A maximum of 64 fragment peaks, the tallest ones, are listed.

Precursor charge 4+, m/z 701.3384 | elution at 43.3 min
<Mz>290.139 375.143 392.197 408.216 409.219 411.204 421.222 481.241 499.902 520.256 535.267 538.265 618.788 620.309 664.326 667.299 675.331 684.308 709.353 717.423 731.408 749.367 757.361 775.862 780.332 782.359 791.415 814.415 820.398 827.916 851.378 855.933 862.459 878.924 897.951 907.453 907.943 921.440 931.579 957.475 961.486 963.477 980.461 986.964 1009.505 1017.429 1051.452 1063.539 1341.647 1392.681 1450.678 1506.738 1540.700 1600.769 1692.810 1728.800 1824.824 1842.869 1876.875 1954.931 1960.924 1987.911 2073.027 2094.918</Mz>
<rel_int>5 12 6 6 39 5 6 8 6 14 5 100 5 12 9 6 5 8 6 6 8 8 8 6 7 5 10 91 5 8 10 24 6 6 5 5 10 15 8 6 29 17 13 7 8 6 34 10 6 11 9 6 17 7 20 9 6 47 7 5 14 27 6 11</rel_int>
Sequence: DVC(cam)KNYAEAKDVFLGMFLYEYAR
Estimated confidence: 90%
Formula: C128H188N30O37S2; Theoretical neutral mass: 2801.3193 Da; Precursor mass error: +1.8 ppm; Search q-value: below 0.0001; Organism: Homo sapiens; Stretches of unproven order: D1-Y6, E8-A9, K10-F13, L14-M16, L18-Y19, Y21-R23
Assignments: y3 +YAR (409.22) | y4 +E (538.27) | y6 +LY (814.42) | y7 +F (961.49) | y7++ (481.24) | b6 (780.33) | b7 +A (851.38) | b9 +EA (1051.45) | b13 (1540.70) | b16++ +LGM (921.44) | y3-NH3 (392.20) | y4-H2O (520.26) | y5-NH3 (684.31) | y11-NH3 (1392.68) | b15-H2O (1692.81) | b16-NH3 (1824.82)

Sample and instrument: Source organism: Homo sapiens. Peptides were generated by digestion with trypsin. Acquisition was done on maXis.